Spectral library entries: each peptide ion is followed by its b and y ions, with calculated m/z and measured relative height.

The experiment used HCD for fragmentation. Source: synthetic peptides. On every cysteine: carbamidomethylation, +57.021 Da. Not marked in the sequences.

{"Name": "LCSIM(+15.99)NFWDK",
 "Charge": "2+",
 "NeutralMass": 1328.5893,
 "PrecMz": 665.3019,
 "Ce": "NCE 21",
 "ms2": [[147.1128, 56, "y(1)"], [262.1397, 124, "y(2)"], [274.1220, 661, "b(2)"], [361.1540, 101, "b(3)"], [448.2191, 129, "y(3)"], [474.2381, 53, "b(4)"], [528.7446, 26, "y(8)++"], [595.2875, 42, "y(4)"], [608.7599, 405, "y(9)++"], [621.2735, 69, "b(5)"], [709.3304, 118, "y(5)"], [856.3658, 230, "y(6)"], [882.3848, 37, "b(7)"], [969.4499, 141, "y(7)"], [1056.4819, 1000, "y(8)"], [1068.4641, 42, "b(8)"], [1183.4911, 53, "b(9)"], [1216.5126, 48, "y(9)"]]}

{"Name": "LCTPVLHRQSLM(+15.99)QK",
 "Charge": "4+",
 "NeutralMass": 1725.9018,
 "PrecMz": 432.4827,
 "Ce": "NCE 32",
 "ms2": [[147.1128, 157, "y(1)"], [274.1220, 105, "b(2)"], [275.1714, 74, "y(2)"], [348.5187, 15, "y(8)+++"], [375.1697, 60, "b(3)"], [386.2134, 18, "y(9)+++"], [422.2068, 69, "y(3)"], [451.5871, 441, "y(11)+++"], [453.7449, 28, "y(7)++"], [485.2697, 96, "y(12)+++"], [522.2744, 435, "y(8)++"], [578.8164, 651, "y(9)++"], [628.3506, 318, "y(10)++"], [676.8770, 1000, "y(11)++"], [727.4008, 27, "y(12)++"], [750.3815, 22, "y(6)"], [906.4825, 52, "y(7)"], [1043.5415, 18, "y(8)"], [1156.6255, 28, "y(9)"]]}

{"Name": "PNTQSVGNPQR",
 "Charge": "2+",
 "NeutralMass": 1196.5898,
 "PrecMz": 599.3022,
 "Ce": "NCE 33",
 "ms2": [[175.1190, 162, "y(1)"], [212.1030, 897, "b(2)"], [303.1775, 37, "y(2)"], [313.1506, 419, "b(3)"], [400.2303, 485, "y(3)"], [441.2092, 138, "b(4)"], [443.2305, 28, "y(8)++"], [493.7543, 20, "y(9)++"], [514.2732, 104, "y(4)"], [528.2413, 68, "b(5)"], [571.2947, 891, "y(5)"], [627.3097, 34, "b(6)"], [670.3631, 425, "y(6)"], [684.3311, 28, "b(7)"], [757.3951, 1000, "y(7)"], [798.3741, 31, "b(8)"], [885.4537, 401, "y(8)"], [986.5014, 855, "y(9)"], [1100.5443, 333, "y(10)"]]}

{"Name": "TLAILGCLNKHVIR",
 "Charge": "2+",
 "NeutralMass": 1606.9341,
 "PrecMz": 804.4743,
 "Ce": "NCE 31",
 "ms2": [[175.1190, 145, "y(1)"], [215.1390, 390, "b(2)"], [286.1761, 871, "b(3)"], [288.2030, 103, "y(2)"], [387.2714, 91, "y(3)"], [399.2602, 327, "b(4)"], [512.3442, 49, "b(5)"], [520.2951, 36, "y(8)++"], [524.3303, 213, "y(4)"], [548.8058, 170, "y(9)++"], [569.3657, 9, "b(6)"], [605.3479, 304, "y(10)++"], [611.3423, 15, "b(11)++"], [652.4253, 61, "y(5)"], [660.8765, 11, "b(12)++"], [661.8899, 285, "y(11)++"], [697.4084, 452, "y(12)++"], [729.3964, 50, "b(7)"], [753.9505, 61, "y(13)++"], [766.4683, 145, "y(6)"], [879.5523, 121, "y(7)"], [1039.5829, 183, "y(8)"], [1084.6183, 10, "b(10)"], [1096.6044, 1000, "y(9)"], [1209.6885, 723, "y(10)"], [1221.6772, 12, "b(11)"], [1320.7456, 31, "b(12)"], [1322.7726, 139, "y(11)"], [1393.8097, 153, "y(12)"], [1433.8297, 40, "b(13)"]]}

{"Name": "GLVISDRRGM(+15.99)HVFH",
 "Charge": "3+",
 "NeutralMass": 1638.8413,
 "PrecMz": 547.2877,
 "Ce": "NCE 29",
 "ms2": [[156.0768, 1000, "y(1)"], [171.1128, 148, "b(2)"], [270.1812, 121, "b(3)"], [303.1452, 138, "y(2)"], [383.2653, 22, "b(4)"], [528.2694, 154, "y(8)++"], [619.8248, 81, "b(11)++"], [669.3589, 206, "b(12)++"], [685.8409, 91, "y(11)++"], [735.3751, 122, "y(12)++"], [742.8932, 517, "b(13)++"]]}

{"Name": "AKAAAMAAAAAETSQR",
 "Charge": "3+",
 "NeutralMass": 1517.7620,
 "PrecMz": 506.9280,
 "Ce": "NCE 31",
 "ms2": [[175.1190, 124, "y(1)"], [195.6084, 6, "y(3)++"], [200.1394, 50, "b(2)"], [246.1323, 27, "y(4)++"], [271.1765, 32, "b(3)"], [272.6492, 18, "b(6)++"], [303.1775, 89, "y(2)"], [308.1678, 130, "b(7)++"], [310.6536, 20, "y(5)++"], [342.2136, 86, "b(4)"], [343.6863, 267, "b(8)++"], [346.1721, 47, "y(6)++"], [379.2049, 202, "b(9)++"], [381.6907, 29, "y(7)++"], [390.2096, 332, "y(3)"], [413.2507, 109, "b(5)"], [414.7234, 67, "b(10)++"], [417.2092, 30, "y(8)++"], [450.2420, 10, "b(11)++"], [452.7278, 3, "y(9)++"], [488.2463, 22, "y(10)++"], [491.2572, 874, "y(4)"], [544.2912, 189, "b(6)"], [615.3283, 471, "b(7)"], [620.2998, 931, "y(5)"], [686.3654, 617, "b(8)"], [691.3369, 1000, "y(6)"], [757.4025, 494, "b(9)"], [762.3741, 527, "y(7)"], [828.4396, 213, "b(10)"], [833.4112, 197, "y(8)"], [899.4767, 49, "b(11)"], [904.4483, 49, "y(9)"], [975.4854, 15, "y(10)"], [1028.5193, 15, "b(12)"]]}

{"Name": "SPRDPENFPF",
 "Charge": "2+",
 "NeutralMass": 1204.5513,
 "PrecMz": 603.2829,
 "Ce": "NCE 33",
 "ms2": [[166.0863, 51, "y(1)"], [185.0921, 6, "b(2)"], [263.1390, 1000, "y(2)"], [341.1932, 22, "b(3)"], [341.6614, 15, "b(6)++"], [398.6828, 45, "b(7)++"], [410.2074, 52, "y(3)"], [456.2201, 68, "b(4)"], [472.2170, 32, "b(8)++"], [553.2729, 8, "b(5)"], [682.3155, 67, "b(6)"], [796.3584, 261, "b(7)"], [943.4268, 372, "b(8)"]]}

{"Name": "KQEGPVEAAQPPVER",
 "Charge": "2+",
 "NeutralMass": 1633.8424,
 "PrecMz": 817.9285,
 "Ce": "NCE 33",
 "ms2": [[175.1190, 187, "y(1)"], [257.1608, 166, "b(2)"], [304.1616, 43, "y(2)"], [386.2034, 190, "b(3)"], [403.2299, 13, "y(3)"], [443.2249, 77, "b(4)"], [500.2827, 106, "y(4)"], [540.2776, 10, "b(5)"], [596.8196, 21, "y(11)++"], [597.3355, 1000, "y(5)"], [625.3304, 7, "y(12)++"], [639.3461, 67, "b(6)"], [725.3940, 144, "y(6)"], [753.8810, 31, "y(14)++"], [768.3887, 62, "b(7)"], [796.4312, 269, "y(7)"], [839.4258, 46, "b(8)"], [867.4683, 395, "y(8)"], [910.4629, 53, "b(9)"], [996.5109, 292, "y(9)"], [1038.5215, 137, "b(10)"], [1095.5793, 56, "y(10)"], [1135.5742, 12, "b(11)"], [1192.6321, 280, "y(11)"], [1232.6270, 12, "b(12)"], [1249.6536, 408, "y(12)"], [1378.6962, 303, "y(13)"], [1506.7546, 29, "y(14)"]]}

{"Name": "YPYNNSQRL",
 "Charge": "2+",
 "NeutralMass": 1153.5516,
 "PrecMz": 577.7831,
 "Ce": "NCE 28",
 "ms2": [[132.1019, 5, "y(1)"], [261.1234, 164, "b(2)"], [288.2030, 23, "y(2)"], [416.2616, 22, "y(3)"], [424.1867, 33, "b(3)"], [447.7250, 48, "y(7)++"], [496.2514, 1000, "y(8)++"], [503.2936, 74, "y(4)"], [512.2358, 35, "b(8)++"], [538.2296, 19, "b(4)"], [617.3365, 109, "y(5)"], [652.2725, 12, "b(5)"], [731.3795, 299, "y(6)"], [739.3046, 7, "b(6)"], [867.3632, 6, "b(7)"], [894.4428, 449, "y(7)"], [991.4955, 160, "y(8)"]]}